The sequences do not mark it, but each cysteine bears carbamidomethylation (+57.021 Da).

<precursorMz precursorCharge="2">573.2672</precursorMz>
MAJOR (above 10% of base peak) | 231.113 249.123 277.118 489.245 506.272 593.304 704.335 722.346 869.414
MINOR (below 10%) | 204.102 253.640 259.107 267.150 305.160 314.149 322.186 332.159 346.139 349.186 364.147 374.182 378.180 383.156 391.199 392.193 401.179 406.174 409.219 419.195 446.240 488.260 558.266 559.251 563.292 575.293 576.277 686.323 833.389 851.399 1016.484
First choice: EFFESPSFR
Estimated probability: 99%
PTMs: none
Molecular formula: C54H72N12O16
Precursor mass error: +0.8 ppm
Backbone bonds with an ion: 7 of 8
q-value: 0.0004
Precursor neutral mass: 1144.520 Da
Stretches of unproven order: F8-R9
Fragment matches:
- 322.186: y2
- 409.219: y3
- 506.272: y4
- 253.640: y4++
- 593.304: y5
- 722.346: y6
- 869.414: y7
- 1016.484: y8
- 277.118: b2
- 305.160: y2-NH3
- 392.193: y3-NH3
- 488.260: y4-H2O
- 489.245: y4-NH3
- 575.293: y5-H2O
- 576.277: y5-NH3
- 704.335: y6-H2O
- 851.399: y7-H2O
- 259.107: b2-H2O
- 406.174: b3-H2O
- 249.123: a2
- 314.149: internal PSF-H2O
- 332.159: internal PSF
- 346.139: internal FES-H2O
- 364.147: internal FES
- 419.195: internal SPSF

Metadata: The sample is from Arabidopsis thaliana. The peptides result from digestion with trypsin. Tandem mass spectra were obtained on maXis.